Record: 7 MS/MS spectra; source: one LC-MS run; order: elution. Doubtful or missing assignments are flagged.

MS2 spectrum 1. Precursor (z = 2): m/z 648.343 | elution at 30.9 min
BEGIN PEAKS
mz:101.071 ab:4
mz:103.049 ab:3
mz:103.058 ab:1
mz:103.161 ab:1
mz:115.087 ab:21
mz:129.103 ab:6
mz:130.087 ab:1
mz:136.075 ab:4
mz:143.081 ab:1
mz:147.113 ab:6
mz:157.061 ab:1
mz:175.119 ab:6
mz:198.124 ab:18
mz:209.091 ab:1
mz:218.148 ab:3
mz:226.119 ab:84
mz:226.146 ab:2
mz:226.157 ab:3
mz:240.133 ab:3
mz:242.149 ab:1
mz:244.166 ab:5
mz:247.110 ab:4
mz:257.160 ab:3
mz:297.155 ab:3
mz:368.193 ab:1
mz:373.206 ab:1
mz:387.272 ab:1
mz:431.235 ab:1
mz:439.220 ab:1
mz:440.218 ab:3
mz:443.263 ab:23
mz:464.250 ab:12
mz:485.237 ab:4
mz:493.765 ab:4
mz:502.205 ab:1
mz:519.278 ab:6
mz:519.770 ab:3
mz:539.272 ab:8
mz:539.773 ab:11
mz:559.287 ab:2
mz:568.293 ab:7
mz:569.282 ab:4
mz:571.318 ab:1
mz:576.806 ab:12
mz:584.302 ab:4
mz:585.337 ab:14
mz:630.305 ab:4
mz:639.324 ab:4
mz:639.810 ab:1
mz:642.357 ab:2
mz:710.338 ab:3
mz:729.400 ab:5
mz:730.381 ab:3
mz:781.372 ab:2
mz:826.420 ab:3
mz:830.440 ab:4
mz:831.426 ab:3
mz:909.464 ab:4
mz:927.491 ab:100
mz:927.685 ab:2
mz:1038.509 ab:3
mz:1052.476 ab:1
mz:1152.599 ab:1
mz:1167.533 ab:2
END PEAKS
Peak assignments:
  101.07 imm. Q
  115.09 a2
  129.10 y1-H2O
  130.09 y1-NH3
  143.08 b2
  147.11 y1
  198.12 internal PQ-CO
  218.15 y2
  226.12 internal PQ
  240.13 b3
  297.16 internal APQ
  368.19 b4
  443.26 y4
  464.25 y9 2+
  485.24 internal PTSAQ
  519.28 y10-H2O 2+
  519.77 y10-NH3 2+
  568.29 y11-NH3 2+
  571.32 y5
  576.81 y11 2+
  639.32 parent-NH3 2+
  642.36 y6
  729.40 y7
  830.44 y8
  927.49 y9
  1038.51 y10-NH3
  1152.60 y11
Best candidate: AAPQPTSAQPQAK isolated at M+1 (confidence 0.99)
Calculated mass: 1293.6677 Da
Share of listed intensity explained: 74%
Measured neutral mass: 1294.671 Da (M+1 peak)

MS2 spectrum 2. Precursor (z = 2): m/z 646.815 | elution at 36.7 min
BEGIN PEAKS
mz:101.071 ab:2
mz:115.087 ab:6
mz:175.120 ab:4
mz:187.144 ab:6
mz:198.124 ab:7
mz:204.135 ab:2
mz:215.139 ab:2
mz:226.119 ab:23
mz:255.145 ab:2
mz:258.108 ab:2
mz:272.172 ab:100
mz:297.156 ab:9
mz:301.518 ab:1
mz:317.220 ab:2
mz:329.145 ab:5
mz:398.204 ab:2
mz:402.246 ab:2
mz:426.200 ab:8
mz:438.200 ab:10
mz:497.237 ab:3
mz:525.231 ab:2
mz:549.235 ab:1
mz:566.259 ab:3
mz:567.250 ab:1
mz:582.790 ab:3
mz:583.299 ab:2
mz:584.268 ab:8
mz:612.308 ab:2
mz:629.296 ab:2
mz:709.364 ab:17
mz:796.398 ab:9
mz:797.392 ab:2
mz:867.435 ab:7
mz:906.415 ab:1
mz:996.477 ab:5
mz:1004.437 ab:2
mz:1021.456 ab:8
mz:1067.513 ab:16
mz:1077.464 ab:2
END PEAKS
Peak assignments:
  101.07 imm. Q
  175.12 y1
  198.12 a2
  226.12 b2
  255.15 y2-NH3
  272.17 y2
  297.16 b3
  329.15 internal QAE
  398.20 a4
  426.20 b4
  438.20 internal PGPAD
  497.24 b5
  566.26 b6-H2O
  584.27 b6
  612.31 y6
  709.36 y7
  796.40 y8
  867.44 y9
  996.48 y10
  1004.44 b11-NH3
  1021.46 b11
  1067.51 y11
Best candidate: PQAEASPGPADPR (confidence 0.99)
Calculated mass: 1291.6157 Da
Share of listed intensity explained: 87%
Measured neutral mass: 1291.615 Da

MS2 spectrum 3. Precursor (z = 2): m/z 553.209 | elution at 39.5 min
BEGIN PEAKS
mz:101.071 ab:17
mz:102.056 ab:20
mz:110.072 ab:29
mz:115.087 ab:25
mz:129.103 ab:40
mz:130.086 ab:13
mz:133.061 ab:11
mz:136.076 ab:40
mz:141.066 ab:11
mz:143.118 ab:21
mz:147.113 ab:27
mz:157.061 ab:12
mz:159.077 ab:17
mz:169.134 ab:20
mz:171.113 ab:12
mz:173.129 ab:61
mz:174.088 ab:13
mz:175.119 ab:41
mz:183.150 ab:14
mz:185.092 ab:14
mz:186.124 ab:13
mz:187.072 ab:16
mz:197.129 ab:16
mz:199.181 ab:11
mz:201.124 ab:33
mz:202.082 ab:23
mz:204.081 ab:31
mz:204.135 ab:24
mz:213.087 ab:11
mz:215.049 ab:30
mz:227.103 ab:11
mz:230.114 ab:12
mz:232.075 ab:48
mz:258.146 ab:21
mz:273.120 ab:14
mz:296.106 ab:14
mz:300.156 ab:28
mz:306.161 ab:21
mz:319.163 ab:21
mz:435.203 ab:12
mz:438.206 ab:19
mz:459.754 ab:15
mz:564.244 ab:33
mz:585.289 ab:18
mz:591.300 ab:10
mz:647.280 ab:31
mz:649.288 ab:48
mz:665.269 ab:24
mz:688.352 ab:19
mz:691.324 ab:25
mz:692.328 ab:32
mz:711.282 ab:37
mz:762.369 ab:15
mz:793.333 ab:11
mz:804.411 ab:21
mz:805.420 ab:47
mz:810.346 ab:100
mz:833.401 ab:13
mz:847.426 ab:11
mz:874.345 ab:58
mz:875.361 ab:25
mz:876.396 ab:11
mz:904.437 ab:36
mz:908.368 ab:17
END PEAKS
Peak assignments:
  102.06 imm. E
  136.08 imm. Y
  175.12 y1
  204.08 a2
  232.08 b2
  306.16 y2
  435.20 y3
  564.24 y4
  647.28 y5-CH4SO
  711.28 y5
  810.35 y6-CH4SO
  874.35 y6
Best candidate: AC(cam)YM(ox)EEMR (confidence 0.99)
Calculated mass: 1104.4038 Da
Share of listed intensity explained: 31%
Measured neutral mass: 1104.403 Da

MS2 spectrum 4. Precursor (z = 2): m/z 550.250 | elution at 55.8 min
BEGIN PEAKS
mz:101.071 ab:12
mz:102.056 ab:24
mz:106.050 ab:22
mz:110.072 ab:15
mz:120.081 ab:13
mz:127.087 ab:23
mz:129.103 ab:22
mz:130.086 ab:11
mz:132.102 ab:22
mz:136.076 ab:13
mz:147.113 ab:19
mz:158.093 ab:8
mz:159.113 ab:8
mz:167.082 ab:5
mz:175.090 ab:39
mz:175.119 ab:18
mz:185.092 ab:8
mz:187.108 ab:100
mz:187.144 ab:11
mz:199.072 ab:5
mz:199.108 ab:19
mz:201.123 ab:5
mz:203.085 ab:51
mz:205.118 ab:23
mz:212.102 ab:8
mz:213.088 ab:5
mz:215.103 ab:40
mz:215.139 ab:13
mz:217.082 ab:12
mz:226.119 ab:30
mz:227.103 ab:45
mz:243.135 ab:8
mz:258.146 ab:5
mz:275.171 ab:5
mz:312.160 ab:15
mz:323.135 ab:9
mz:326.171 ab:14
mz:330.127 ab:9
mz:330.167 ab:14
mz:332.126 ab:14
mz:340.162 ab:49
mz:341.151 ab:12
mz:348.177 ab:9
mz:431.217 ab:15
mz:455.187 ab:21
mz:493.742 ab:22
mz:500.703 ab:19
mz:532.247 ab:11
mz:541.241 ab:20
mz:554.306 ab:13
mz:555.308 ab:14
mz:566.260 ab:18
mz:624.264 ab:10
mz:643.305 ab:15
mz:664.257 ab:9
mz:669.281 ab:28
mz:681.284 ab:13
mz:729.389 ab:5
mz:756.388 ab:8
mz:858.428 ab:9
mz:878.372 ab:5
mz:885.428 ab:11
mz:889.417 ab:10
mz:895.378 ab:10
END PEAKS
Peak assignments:
  101.07 imm. Q
  102.06 imm. E
  106.05 y1
  187.11 a2
  205.12 y2
  215.10 b2
  326.17 internal PEV
  330.13 b3
  340.16 internal PQN
  431.22 y4
  455.19 internal DPQN
  541.24 parent-H2O 2+
  566.26 internal PQNPE
  669.28 b6
  895.38 b8
Best candidate: DVDPQNPEVS (confidence 0.98)
Calculated mass: 1098.4829 Da
Share of listed intensity explained: 37%
Measured neutral mass: 1098.485 Da

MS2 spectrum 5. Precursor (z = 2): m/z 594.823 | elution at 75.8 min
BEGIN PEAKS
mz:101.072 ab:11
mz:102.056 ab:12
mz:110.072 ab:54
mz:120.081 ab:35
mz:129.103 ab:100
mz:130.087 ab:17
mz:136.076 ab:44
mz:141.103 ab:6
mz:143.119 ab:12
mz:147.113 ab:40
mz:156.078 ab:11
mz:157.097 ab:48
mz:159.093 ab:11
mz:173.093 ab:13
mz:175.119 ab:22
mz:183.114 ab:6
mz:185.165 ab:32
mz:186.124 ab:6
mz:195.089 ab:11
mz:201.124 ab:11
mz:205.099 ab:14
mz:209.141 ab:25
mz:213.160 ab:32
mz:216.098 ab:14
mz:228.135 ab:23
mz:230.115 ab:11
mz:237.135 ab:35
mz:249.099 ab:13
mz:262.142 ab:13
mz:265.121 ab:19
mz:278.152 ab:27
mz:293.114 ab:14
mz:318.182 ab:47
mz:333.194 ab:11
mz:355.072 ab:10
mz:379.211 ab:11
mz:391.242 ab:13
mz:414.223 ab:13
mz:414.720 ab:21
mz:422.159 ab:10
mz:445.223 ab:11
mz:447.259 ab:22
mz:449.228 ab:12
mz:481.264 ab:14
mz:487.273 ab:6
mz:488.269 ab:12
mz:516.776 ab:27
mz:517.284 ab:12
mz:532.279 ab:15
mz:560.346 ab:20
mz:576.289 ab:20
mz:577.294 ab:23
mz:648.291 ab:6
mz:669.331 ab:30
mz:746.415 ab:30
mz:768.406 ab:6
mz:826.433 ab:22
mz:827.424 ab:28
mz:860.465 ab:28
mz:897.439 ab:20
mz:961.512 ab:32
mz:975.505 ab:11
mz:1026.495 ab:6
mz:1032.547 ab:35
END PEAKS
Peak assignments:
  129.10 a2
  130.09 y1-NH3
  147.11 y1
  157.10 b2
  159.09 imm. W
  228.14 b3
  262.14 y2
  447.26 y3
  481.26 y7 2+
  516.78 y8 2+
  560.35 y4
  746.42 y5
  860.47 y6
  961.51 y7
  1032.55 y8
Best candidate: GVATNWLK(cam)DK (confidence 0.75)
Measured neutral mass: 1187.631 Da

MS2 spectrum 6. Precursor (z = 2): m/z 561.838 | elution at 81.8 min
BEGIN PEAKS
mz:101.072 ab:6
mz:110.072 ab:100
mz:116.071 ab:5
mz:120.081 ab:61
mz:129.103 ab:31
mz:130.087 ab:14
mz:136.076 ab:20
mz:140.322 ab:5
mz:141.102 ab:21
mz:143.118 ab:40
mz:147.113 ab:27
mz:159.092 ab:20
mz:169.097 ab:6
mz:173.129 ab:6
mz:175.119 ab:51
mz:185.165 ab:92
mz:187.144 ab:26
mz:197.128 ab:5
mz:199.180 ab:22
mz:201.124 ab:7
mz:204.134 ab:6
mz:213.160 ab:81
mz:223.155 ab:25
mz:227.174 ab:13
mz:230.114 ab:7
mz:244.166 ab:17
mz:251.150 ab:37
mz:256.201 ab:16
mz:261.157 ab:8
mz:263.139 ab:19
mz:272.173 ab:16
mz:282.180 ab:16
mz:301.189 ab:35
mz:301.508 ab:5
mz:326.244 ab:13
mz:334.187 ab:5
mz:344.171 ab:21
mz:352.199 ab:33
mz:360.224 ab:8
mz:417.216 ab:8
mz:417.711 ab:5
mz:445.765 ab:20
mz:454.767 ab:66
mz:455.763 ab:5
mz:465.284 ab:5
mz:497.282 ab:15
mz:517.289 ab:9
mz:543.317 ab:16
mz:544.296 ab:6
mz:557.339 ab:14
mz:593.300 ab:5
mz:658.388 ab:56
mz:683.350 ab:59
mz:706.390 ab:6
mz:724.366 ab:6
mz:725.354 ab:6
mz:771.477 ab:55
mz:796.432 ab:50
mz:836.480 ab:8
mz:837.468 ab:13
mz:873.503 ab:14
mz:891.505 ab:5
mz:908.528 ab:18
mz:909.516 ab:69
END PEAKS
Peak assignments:
  110.07 imm. H
  129.10 y1-H2O
  130.09 y1-NH3
  147.11 y1
  185.17 a2
  204.13 y2
  213.16 b2
  326.24 b3
  360.22 y4
  497.28 y5
  683.35 y7
  796.43 y8
  891.51 y9-H2O
  909.52 y9
Best candidate: VILLGEHGVGK isolated at M+1 (confidence 0.99)
Calculated mass: 1120.6604 Da
Share of listed intensity explained: 38%
Measured neutral mass: 1121.661 Da (M+1 peak)

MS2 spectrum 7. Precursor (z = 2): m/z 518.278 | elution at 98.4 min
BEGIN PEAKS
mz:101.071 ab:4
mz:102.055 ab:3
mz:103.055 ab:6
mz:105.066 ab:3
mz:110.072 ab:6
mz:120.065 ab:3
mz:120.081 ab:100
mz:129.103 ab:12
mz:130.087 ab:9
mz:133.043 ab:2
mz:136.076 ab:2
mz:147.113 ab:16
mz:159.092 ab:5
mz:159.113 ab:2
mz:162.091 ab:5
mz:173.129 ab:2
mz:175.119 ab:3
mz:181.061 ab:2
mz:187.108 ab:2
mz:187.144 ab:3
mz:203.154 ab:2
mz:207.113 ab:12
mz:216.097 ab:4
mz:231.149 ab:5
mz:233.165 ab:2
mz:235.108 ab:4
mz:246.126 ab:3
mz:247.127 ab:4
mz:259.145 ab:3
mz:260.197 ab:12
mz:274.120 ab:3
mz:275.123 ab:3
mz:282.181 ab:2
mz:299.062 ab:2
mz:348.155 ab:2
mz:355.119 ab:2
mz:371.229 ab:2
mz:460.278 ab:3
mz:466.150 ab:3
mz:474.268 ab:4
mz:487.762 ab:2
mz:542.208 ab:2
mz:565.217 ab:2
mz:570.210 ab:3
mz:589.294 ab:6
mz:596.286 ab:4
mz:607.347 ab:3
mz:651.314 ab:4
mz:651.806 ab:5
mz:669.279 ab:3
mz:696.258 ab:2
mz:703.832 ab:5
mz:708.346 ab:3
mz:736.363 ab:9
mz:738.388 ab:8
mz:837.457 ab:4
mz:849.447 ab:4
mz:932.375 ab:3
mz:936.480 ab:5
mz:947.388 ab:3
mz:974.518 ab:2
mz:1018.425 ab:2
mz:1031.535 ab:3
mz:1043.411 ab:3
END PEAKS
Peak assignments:
  120.08 imm. F
  159.11 a2
  175.12 y1
  187.11 b2
  282.18 b3-H2O
  474.27 y4
  589.29 y5
  736.36 y6
  849.45 y7
  936.48 y8
Best candidate: VSLFDTTPR (confidence 0.90)
Calculated mass: 1034.5397 Da
Share of listed intensity explained: 38%
Measured neutral mass: 1034.541 Da

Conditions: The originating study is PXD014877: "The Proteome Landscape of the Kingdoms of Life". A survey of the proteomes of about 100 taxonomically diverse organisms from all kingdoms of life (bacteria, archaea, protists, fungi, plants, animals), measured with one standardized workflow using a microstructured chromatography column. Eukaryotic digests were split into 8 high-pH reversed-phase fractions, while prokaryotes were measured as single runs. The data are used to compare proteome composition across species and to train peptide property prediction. Experimental condition: organism: Gallus gallus; fraction: high-pH fraction 7. Digestion was done with trypsin. Fragmentation: HCD; instrument: Q Exactive.